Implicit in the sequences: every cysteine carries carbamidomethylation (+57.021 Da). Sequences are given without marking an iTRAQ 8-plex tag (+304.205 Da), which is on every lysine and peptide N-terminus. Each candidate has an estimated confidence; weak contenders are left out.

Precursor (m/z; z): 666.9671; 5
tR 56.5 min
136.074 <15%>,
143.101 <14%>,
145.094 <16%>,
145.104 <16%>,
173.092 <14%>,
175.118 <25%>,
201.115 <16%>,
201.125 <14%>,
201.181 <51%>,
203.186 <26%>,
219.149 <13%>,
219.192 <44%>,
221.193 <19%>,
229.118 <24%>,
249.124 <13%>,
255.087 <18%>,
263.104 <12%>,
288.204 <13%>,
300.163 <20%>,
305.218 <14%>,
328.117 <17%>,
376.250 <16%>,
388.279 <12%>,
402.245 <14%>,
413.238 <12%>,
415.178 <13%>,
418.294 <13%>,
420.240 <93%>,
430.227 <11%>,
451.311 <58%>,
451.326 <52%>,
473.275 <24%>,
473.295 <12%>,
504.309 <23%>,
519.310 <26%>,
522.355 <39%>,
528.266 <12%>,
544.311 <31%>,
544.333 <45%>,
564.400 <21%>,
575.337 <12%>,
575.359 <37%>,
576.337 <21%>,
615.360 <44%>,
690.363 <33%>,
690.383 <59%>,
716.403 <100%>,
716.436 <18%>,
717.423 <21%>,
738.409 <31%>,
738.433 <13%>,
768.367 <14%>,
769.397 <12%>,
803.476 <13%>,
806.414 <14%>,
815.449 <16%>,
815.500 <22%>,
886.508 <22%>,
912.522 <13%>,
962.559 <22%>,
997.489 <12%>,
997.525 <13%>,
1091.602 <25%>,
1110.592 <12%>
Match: DVGNLTFDKDDQLAVEFVTAAANIR
Assignment confidence: 0.99
Molecular formula: C133[13C]14H236N38[15N]2O47; Calculated monoisotopic mass: 3329.7717 Da; Precursor mass error: +8.2 ppm; Bond coverage: 13 of 24; Precursor neutral mass: 3329.799 Da; Order not shown by the fragments: L5-V15, F17-V18
Annotated peaks: 716.403 (y7) | 420.240 (b1) | 615.360 (y6) | 690.363 (b4) | 544.311 (y5) | 519.310 (b2) | 1091.602 (y10) | 175.118 (y1) | 473.275 (y4) | 886.508 (b6-H2O) | 962.559 (y9) | 576.337 (b3) | 402.245 (y3) | 288.204 (y2) | 413.238 (int. LAVE)

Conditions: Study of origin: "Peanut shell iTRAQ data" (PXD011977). The sample comes from Arachis hypogaea. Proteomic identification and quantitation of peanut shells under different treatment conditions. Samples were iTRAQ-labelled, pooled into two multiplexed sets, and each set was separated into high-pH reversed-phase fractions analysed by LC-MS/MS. Conditions of this sample: run type: fraction series; material: shell; extract: high-pH reversed-phase peptide fraction; itraq channels: mixed treatment conditions. The protein sample was treated with trypsin for digestion. Acquisition was done on TripleTOF 5600.